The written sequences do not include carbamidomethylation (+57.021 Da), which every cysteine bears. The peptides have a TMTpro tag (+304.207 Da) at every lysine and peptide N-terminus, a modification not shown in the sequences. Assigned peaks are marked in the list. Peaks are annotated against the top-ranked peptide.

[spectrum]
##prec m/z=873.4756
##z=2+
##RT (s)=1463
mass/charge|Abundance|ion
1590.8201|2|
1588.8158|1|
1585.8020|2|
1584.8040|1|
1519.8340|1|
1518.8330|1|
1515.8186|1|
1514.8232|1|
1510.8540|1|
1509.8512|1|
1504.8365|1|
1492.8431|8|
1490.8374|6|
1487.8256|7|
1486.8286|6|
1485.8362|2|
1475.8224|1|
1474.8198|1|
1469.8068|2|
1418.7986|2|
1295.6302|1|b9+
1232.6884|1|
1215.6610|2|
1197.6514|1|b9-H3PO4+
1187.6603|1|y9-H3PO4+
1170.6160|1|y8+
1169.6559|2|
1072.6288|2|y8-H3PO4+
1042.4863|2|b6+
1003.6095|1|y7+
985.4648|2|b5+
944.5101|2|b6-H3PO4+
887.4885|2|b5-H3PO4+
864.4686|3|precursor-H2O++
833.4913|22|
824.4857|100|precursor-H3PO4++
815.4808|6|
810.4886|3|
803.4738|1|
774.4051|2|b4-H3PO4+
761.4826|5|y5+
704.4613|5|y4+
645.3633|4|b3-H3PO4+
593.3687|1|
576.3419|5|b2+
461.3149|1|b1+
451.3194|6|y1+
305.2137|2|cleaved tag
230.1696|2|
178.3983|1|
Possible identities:
- RDS(+79.97)ELGPGVK (confidence 99%)
Modified residues: phosphorylation on S3; Elemental formula: C60[13C]14H127N16[15N]4O25P; Intensity explained: 62%; Source protein: Formin-like protein 1 (FMNL1, O95466); Location: 622-631; Measured neutral mass: 1744.937 Da; Order not shown by the fragments: E4-L5, P7-V9

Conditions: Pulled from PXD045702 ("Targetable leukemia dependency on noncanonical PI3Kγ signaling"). The origin of the sample is Homo sapiens. Proteolytic enzyme: trypsin. Fragmentation was carried out by HCD, with Orbitrap Fusion Lumos as the instrument.